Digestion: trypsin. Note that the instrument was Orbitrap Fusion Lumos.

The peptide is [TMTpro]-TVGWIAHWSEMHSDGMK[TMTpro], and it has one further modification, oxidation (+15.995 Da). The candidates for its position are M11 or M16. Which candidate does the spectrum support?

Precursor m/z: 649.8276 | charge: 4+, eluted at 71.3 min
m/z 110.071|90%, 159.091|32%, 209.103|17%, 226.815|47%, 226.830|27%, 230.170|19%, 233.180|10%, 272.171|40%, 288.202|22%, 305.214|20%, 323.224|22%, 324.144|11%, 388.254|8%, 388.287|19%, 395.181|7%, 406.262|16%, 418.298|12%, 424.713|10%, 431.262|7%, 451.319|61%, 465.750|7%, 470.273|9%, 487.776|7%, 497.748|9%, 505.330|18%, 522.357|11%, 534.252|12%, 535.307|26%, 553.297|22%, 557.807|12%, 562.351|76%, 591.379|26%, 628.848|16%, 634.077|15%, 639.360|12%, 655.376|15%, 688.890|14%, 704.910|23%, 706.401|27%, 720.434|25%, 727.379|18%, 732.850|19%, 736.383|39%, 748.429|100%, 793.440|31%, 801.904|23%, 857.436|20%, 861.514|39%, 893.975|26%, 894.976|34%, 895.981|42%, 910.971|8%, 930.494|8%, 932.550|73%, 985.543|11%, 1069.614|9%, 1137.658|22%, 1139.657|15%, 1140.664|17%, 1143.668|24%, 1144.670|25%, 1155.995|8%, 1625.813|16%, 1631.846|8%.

The observation of y3 at 655.376, b11++ at 801.904 and y5 at 857.436 is consistent with M16 and inconsistent with M11. The modification is on M16: [TMTpro]-TVGWIAHWSEMHSDGM[Oxidation]K[TMTpro].

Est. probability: 0.99
Identified fragments:
451.319 → y1
655.376 → y3
857.436 → y5
497.748 → y6++
406.262 → b1
505.330 → b2
562.351 → b3
748.429 → b4
861.514 → b5
932.550 → b6
1069.614 → b7
535.307 → b7++
736.383 → b10++
801.904 → b11++
591.379 → y3-CH4SO
706.401 → y4-CH4SO
793.440 → y5-CH4SO
930.494 → y6-CH4SO
465.750 → y6-CH4SO++
727.379 → b10-H2O++
720.434 → a4
209.103 → int. AH
324.144 → int. HW
395.181 → int. AHW
110.071 → H immonium
159.091 → W immonium
305.214 → cleaved tag